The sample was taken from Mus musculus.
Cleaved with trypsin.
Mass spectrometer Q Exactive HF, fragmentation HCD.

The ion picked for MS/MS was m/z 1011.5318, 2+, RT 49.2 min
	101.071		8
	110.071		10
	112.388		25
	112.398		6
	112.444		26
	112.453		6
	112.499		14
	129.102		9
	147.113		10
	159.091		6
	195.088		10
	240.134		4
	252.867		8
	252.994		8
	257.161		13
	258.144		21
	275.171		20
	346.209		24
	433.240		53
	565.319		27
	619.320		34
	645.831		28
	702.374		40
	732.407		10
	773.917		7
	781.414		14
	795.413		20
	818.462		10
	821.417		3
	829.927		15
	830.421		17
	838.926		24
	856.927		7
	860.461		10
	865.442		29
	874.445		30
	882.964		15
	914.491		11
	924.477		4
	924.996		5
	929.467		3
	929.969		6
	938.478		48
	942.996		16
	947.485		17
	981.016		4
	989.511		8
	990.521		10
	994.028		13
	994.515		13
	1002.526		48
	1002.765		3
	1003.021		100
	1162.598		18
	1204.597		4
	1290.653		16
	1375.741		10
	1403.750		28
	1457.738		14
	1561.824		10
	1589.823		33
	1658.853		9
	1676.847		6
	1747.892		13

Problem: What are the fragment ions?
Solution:
147.113	y1
275.171	y2
346.209	y3
433.240	y4
619.320	y5
732.407	y6
860.461	y7
989.511	y8
1204.597	y10
1457.738	y13
914.491	y16 2+
942.996	y17 2+
195.088	b2
565.319	b5
818.462	b8
1162.598	b11
1290.653	b12
645.831	b12 2+
1403.750	b13
702.374	b13 2+
1589.823	b14
795.413	b14 2+
1676.847	b15
838.926	b15 2+
1747.892	b16
874.445	b16 2+
938.478	b17 2+
129.102	y1-H2O
257.161	y2-H2O
258.144	y2-NH3
1658.853	b15-H2O
829.927	b15-H2O 2+
830.421	b15-NH3 2+
865.442	b16-H2O 2+
929.467	b17-H2O 2+
929.969	b17-NH3 2+
1375.741	a13
1561.824	a14
1002.526	prec-H2O 2+
1003.021	prec-NH3 2+
101.071	Imm-Q
110.071	Imm-H
159.091	Imm-W

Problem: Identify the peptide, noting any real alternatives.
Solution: HGTLRPGVTNEQLWSAQK (0.99)

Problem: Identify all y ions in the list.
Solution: y1, y2, y3, y4, y5, y6, y7, y8, y10, y13, y16 and y17.

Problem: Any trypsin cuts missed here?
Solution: No, none.